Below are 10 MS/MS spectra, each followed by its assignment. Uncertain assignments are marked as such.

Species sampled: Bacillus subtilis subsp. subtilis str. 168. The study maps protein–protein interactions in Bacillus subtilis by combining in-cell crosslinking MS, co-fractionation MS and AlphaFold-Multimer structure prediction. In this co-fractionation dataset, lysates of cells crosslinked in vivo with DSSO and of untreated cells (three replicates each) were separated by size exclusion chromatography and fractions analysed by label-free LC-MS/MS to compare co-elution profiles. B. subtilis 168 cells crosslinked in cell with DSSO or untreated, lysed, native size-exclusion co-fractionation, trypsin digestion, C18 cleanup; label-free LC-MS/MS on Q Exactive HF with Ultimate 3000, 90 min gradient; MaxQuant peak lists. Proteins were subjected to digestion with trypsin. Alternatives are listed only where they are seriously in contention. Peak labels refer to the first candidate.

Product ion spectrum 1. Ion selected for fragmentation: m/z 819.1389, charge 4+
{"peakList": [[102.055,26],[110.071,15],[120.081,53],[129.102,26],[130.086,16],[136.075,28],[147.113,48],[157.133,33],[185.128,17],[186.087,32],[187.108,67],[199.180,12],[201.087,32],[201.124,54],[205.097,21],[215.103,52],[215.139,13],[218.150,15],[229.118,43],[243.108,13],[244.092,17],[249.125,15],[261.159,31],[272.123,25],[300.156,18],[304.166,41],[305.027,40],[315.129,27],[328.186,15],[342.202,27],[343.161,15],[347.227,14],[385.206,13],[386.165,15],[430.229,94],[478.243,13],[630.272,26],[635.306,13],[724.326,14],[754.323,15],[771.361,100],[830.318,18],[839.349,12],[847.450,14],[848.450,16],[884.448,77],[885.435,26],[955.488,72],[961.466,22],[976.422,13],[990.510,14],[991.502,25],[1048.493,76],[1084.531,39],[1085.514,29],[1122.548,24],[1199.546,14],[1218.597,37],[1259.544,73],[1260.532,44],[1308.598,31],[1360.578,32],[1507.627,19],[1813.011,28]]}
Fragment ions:
y1: 147.113
y4: 430.229
y6: 724.326
y7: 839.349
y8: 976.422
y11: 1259.544
y11++: 630.272
y12: 1360.578
y13: 1507.627
y13++: 754.323
b2: 229.118
b7: 771.361
b8: 884.448
b9: 955.488
b9++: 478.243
b10: 1084.531
b12++: 635.306
y1-H2O: 129.102
y1-NH3: 130.086
b4-NH3++: 249.125
b13-H2O: 1308.598
a2: 201.124
int(AL-CO): 157.133
int(AL): 185.128
int(NA): 186.087
int(VD-CO): 187.108
int(AE): 201.087
int(VD): 215.103
int(NAG): 243.108
int(EN): 244.092
int(LF): 261.159
int(GVD): 272.123
int(AEN): 315.129
int(VDI): 328.186
int(DIL): 342.202
int(AGVD): 343.161
int(ALAE): 385.206
int(AENA): 386.165
imm E: 102.055
imm H: 110.071
imm F: 120.081
imm Y: 136.075
Best candidate: DIERDAALAENAGVDILFTPDAHDMYPGEK, 0.90
Modified residues: none
Elemental formula: C142H217N37O50S
Monoisotopic mass: 3272.5296 Da
Explained intensity: 71%
Protein: Pantothenate synthetase (panC, P52998)
Species: Bacillus subtilis
Order not shown by the fragments: D1-I2, E3-A7, N11-A12, G13-L17, P20-A22, M25-Y26, P27-E29

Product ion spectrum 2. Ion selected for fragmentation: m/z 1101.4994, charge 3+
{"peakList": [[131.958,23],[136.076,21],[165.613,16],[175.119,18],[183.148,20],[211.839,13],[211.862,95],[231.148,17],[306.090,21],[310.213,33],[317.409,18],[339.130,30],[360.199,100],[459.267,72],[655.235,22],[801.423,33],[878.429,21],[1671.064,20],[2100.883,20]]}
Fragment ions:
y1: 175.119
y3: 360.199
y4: 459.267
y7: 801.423
b5: 655.235
int(PLV): 310.213
imm Y: 136.076
Best candidate: YDDNFPLVVWQTGSGTQSNM[Oxidation]NMNEVVANR, 0.35; alternatively YDDNFPLVVWQTGSGTQSNMNM[Oxidation]NEVVANR, 0.20
The doubt is over which residue is modified.

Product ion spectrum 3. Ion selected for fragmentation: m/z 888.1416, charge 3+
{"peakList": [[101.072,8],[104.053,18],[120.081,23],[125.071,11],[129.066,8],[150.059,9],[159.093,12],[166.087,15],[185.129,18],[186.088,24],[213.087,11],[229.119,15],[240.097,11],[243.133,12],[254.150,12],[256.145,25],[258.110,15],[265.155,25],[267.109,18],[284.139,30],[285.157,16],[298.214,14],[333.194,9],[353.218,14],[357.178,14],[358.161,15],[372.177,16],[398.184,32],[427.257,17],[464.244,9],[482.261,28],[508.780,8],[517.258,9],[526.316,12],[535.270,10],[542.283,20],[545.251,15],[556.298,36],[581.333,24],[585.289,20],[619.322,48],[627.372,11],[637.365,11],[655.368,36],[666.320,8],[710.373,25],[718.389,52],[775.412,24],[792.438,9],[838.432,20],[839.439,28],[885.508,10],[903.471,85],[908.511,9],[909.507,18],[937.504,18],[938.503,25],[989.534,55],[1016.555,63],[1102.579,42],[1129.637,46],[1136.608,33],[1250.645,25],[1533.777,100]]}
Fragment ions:
y2: 333.194
y4: 535.270
y8: 989.534
y9: 1136.608
y10: 1250.645
y12: 1533.777
b2: 267.109
b6: 619.322
b7: 718.389
b8: 775.412
b9: 903.471
b10: 1016.555
b10++: 508.780
b11: 1129.637
y4-H2O: 517.258
int(GQ): 186.088
int(PVG): 254.150
int(PW-CO): 256.145
int(PW): 284.139
int(VGQ): 285.157
int(PVGV): 353.218
int(PWN): 398.184
int(PWNF): 545.251
imm Q: 101.072
imm M: 104.053
imm F: 120.081
imm W: 159.093
Best candidate: HEPVGVVGQIIPWNFPLLMAMWK, 0.99
Modified residues: none
Elemental formula: C128H192N30O28S2
Monoisotopic mass: 2661.3964 Da
Explained intensity: 56%
Protein: Putative aldehyde dehydrogenase DhaS (dhaS, O34660)
Species: Bacillus subtilis
Order not shown by the fragments: H1-E2, P3-V6, P12-W13, P16-M19, A20-M21, W22-K23

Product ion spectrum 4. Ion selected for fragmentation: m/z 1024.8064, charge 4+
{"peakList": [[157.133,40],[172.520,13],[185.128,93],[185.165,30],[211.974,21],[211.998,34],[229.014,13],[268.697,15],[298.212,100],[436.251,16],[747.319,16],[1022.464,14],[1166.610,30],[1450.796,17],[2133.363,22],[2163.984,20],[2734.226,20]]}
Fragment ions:
y10: 1166.610
b2: 185.128
b3: 298.212
a2: 157.133
Best candidate: ALIVTADANEAVALSARNIPGVTVVEANGINVLDVVNHEK, 0.60

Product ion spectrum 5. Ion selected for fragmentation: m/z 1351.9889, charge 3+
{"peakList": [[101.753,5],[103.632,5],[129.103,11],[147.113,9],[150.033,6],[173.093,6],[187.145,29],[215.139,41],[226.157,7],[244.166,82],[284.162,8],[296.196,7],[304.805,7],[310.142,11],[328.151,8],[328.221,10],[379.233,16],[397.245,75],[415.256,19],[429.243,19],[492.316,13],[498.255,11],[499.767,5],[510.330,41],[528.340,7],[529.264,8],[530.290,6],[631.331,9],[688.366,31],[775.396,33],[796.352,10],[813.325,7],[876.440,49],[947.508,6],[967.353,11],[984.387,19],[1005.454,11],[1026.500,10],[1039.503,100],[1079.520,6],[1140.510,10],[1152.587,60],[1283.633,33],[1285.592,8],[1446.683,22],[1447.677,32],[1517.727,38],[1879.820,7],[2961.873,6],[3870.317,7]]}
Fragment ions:
y1: 147.113
y2: 244.166
y4: 429.243
y5: 530.290
y6: 631.331
y7: 688.366
y8: 775.396
y9: 876.440
y10: 1039.503
y11: 1152.587
y12: 1283.633
y13: 1446.683
y14: 1517.727
b2: 215.139
b3: 328.221
b4: 415.256
b5: 528.340
y1-H2O: 129.103
y2-H2O: 226.157
b4-H2O: 397.245
b5-H2O: 510.330
a2: 187.145
int(TA): 173.093
int(PET): 328.151
int(PETAV): 498.255
y13 isotope: 1447.677
Best candidate: TILSLPLDENDEGNPETAVTAENLAYMIYTSGTTGQPK, 0.90
Modified residues: none
Elemental formula: C175H277N43O65S
Monoisotopic mass: 4052.9412 Da
Explained intensity: 79%
Protein: Surfactin synthase subunit 2 (srfAB, Q04747)
Species: Bacillus subtilis
Order not shown by the fragments: T1-I2, P6-L24, G35-Q36

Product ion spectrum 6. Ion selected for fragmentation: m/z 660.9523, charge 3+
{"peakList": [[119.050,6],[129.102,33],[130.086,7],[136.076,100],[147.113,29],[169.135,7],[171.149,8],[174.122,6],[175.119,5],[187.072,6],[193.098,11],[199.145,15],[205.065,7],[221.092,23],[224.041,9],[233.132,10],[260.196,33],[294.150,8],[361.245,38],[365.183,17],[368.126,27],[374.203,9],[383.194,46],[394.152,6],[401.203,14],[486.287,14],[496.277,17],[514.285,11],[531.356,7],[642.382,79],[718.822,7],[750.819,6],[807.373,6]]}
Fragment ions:
y1: 147.113
y2: 294.150
y13++: 750.819
y14++: 807.373
b2: 221.092
b3: 368.126
y1-H2O: 129.102
y1-NH3: 130.086
y4-CH4SO: 374.203
y13-CH4SO++: 718.822
a2: 193.098
imm Y: 136.076
Best candidate: YGM[Oxidation]IYVDRDNEGNGSM[Oxidation]K, 0.90
Modified residues: oxidation on M3 and oxidation on M16
Elemental formula: C81H125N23O31S2
Monoisotopic mass: 1979.8353 Da
Explained intensity: 42%
Protein: Aryl-phospho-beta-D-glucosidase BglA (bglA, P42973)
Species: Bacillus subtilis
Order not shown by the fragments: Y1-G2, Y5-S15

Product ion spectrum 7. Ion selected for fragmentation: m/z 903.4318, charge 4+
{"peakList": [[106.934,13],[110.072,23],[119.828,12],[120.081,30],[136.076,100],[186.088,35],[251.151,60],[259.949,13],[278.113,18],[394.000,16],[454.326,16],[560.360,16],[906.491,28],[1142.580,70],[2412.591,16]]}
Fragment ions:
y11: 1142.580
b2: 251.151
b5: 560.360
b8: 906.491
int(NA): 186.088
int(YN): 278.113
imm H: 110.072
imm F: 120.081
imm Y: 136.076
Best candidate: LHPLVC[+71.0371]TAYNADFDGDQMAVHVPLSAEAQAEAR, 0.60

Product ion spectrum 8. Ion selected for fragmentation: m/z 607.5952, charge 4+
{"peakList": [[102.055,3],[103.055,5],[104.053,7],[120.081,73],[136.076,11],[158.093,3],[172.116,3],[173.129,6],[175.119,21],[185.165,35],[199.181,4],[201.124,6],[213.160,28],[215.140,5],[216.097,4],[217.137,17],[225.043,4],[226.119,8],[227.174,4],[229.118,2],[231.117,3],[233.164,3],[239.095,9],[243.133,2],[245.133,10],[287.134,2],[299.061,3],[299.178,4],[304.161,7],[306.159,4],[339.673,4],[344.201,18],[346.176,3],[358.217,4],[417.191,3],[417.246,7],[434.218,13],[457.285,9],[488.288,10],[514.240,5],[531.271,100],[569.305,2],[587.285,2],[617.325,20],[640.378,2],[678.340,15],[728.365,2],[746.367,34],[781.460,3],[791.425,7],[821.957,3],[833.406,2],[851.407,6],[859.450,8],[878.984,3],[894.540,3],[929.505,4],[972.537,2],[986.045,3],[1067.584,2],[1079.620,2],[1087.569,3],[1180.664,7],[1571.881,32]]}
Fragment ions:
y1: 175.119
y2: 306.159
y3: 434.218
y4: 531.271
y5: 678.340
y5++: 339.673
y6: 791.425
y13: 1571.881
y14++: 821.957
y15++: 878.984
y16++: 929.505
y17++: 986.045
b2: 213.160
b3: 344.201
b4: 457.285
y1-NH3: 158.093
y3-NH3: 417.191
y4-NH3: 514.240
a2: 185.165
int(SI-CO): 173.129
int(LL-CO): 199.181
int(SI): 201.124
int(LT): 215.140
int(TN): 216.097
int(ML-CO): 217.137
int(PQ): 226.119
int(LL): 227.174
int(VM): 231.117
int(ML): 245.133
int(TNA): 287.134
int(MLL): 358.217
int(PSIRD): 569.305
imm M: 104.053
imm F: 120.081
Best candidate: LVMLLTNAPSIRDVLLFPQMR, 0.99
Modified residues: none
Elemental formula: C110H187N29O28S2
Monoisotopic mass: 2426.3542 Da
Explained intensity: 72%
Protein: Lysine--tRNA ligase (lysS, P37477)
Species: Bacillus subtilis
Order not shown by the fragments: L1-V2, P9-L15

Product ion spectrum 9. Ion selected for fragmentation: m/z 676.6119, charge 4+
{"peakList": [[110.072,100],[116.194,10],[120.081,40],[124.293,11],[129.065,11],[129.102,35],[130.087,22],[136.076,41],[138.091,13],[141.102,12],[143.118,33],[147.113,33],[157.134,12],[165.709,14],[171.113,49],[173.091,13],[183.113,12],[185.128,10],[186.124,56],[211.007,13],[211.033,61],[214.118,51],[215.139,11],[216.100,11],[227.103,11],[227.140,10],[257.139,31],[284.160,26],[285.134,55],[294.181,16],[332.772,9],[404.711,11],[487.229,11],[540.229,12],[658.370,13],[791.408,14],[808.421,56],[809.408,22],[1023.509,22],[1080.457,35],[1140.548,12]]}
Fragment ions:
y1: 147.113
y7: 808.421
y7++: 404.711
y9: 1023.509
b2: 285.134
y1-H2O: 129.102
y1-NH3: 130.087
a2: 257.139
int(AG): 129.065
int(GI-CO): 143.118
int(IA-CO): 157.134
int(GI): 171.113
int(AT): 173.091
int(IA): 185.128
int(VN-CO): 186.124
int(VN): 214.118
int(TN): 216.100
imm H: 110.072
imm F: 120.081
imm Y: 136.076
Best candidate: HFIAGIVKHATSFTAVTNPTVNSYK, 0.60

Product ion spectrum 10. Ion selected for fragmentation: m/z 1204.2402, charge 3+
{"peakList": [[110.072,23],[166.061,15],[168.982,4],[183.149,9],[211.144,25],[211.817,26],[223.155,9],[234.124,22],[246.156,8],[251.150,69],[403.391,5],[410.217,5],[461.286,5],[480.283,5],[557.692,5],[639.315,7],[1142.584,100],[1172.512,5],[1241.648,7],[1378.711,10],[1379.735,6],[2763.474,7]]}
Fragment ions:
y2: 246.156
y11: 1142.584
y12: 1241.648
y13: 1378.711
b2: 251.150
b4: 461.286
a2: 223.155
int(PL-CO): 183.149
int(PL): 211.144
imm H: 110.072
Best candidate: LHPLVC[+71.0371]TAYNADFDGDQMAVHVPLSAEAQAEAR, 0.60